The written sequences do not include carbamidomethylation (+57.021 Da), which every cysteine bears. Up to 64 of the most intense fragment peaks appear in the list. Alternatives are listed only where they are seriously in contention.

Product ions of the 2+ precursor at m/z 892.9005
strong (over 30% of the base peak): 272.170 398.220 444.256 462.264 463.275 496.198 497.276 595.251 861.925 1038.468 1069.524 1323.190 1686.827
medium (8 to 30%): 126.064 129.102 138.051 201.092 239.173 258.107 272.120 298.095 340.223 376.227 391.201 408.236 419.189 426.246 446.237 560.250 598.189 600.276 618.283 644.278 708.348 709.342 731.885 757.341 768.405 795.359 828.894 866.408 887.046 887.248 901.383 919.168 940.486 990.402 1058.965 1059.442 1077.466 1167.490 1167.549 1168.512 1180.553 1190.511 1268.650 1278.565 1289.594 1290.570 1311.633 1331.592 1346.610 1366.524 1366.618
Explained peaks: 272.170 = y2, 496.198 = y4, 595.251 = y5, 708.348 = y6, 795.359 = y7, 866.408 = y8, 1038.468 = y10, 1167.490 = y11, 1366.618 = y13, 757.341 = y14++, 272.120 = b3, 419.189 = b4, 618.283 = b6, 990.402 = b10, 1077.466 = b11, 1190.511 = b12, 1289.594 = b13, 1346.610 = b14, 398.220 = y4-H3PO4, 497.276 = y5-H3PO4, 940.486 = y10-H3PO4, 1069.524 = y11-H3PO4, 600.276 = b6-H2O, 901.383 = b9-H2O, 1059.442 = b11-H2O, 258.107 = int. QE
Candidate: AEAFAQEGDASIVGS[Phospho]PR (confident, 99%)
Mods: phosphorylation on S15
Molecular formula: C72H114N21O30P
Precursor mass error: +4.8 ppm
Backbone bonds with an ion: 11 of 16

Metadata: The sample: organism: Physcomitrella patens. Protein cleavage by trypsin. Data were collected on TripleTOF 5600.